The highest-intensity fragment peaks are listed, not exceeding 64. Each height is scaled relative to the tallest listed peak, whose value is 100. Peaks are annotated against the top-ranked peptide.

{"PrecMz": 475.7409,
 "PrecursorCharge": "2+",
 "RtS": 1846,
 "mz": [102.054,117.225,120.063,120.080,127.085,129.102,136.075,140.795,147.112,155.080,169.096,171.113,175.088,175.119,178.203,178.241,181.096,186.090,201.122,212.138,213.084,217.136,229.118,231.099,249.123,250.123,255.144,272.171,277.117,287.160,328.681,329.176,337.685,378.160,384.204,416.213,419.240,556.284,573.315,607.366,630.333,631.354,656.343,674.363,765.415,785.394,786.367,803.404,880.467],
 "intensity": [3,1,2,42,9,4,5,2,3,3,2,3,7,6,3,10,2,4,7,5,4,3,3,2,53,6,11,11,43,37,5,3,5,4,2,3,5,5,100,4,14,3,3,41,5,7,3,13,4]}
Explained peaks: y1 +R at 175.12; y2 +P at 272.17; y3 +F at 419.24; y5 +PG at 573.32; y5^2 at 287.16; y6 +T at 674.36; y6^2 at 337.69; y7 +E at 803.40; b2 +FE at 277.12; b3 +T at 378.16; y2-NH3 at 255.14; y5-NH3 at 556.28; y6-H2O at 656.34; y6-H2O^2 at 328.68; y6-NH3^2 at 329.18; y7-H2O at 785.39; y7-NH3 at 786.37; a2 at 249.12; int(PG-CO) at 127.09; int(PG) at 155.08; int(ET) at 231.10; imm(E) at 102.05; imm(F) at 120.08
ID: FETPGFPR
Probability correct: 0.99
PTMs: none
Monoisotopic mass: 949.4658 Da
Bonds covered: 6 of 7
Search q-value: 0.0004
Measured neutral mass: 949.467 Da

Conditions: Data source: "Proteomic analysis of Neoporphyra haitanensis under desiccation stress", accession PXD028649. The origin of the sample is Pyropia haitanensis. Experimental condition: material: thalli; treatment: desiccation to 5% relative water content. Digestion enzyme: trypsin. The spectra come from Orbitrap Fusion Lumos, and fragmentation was by HCD.